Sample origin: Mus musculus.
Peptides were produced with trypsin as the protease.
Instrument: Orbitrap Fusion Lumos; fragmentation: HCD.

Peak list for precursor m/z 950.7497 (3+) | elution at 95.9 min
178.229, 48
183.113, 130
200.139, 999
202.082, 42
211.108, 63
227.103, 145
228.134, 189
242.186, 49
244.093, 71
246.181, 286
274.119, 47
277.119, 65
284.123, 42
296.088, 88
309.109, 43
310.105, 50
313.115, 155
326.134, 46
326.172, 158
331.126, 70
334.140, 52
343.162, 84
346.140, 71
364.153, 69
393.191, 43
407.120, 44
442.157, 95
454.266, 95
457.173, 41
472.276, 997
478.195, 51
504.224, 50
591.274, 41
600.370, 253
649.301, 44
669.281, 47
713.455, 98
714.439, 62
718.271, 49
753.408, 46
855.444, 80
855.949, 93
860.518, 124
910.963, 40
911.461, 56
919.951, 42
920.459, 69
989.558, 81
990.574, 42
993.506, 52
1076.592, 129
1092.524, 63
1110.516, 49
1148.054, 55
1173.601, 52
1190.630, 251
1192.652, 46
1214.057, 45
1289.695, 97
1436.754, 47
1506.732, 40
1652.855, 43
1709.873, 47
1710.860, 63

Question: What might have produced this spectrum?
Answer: NIDQS(ph)EFEGFS(ph)FVNSEFLKPEVK
Confidence: 0.99

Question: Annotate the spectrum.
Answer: 200.139 a2; 472.276 y4; 246.181 y2; 600.370 y5; 1190.630 y10; 228.134 b2; 326.172 internal PEV; 313.115 internal NSE-18; 227.103 internal PE; 1076.592 y9; 860.518 y7; 713.455 y6; 1289.695 y11; 454.266 y4-18; 855.949 y15-98^2 isotope; 343.162 b3; 989.558 y8; 855.444 y15-98^2; 244.093 internal DQ; 331.126 internal NSE; 277.119 internal EF; 211.108 b2-17; 334.140 internal FEG; 993.506 y17-98^2; 1173.601 y10-17; 242.186 internal LK; 1436.754 y12; 1709.873 y15-98; 669.281 b6-98; 326.134 b3-17; 753.408 y13-98^2; 1652.855 y14-98; 202.082 internal NS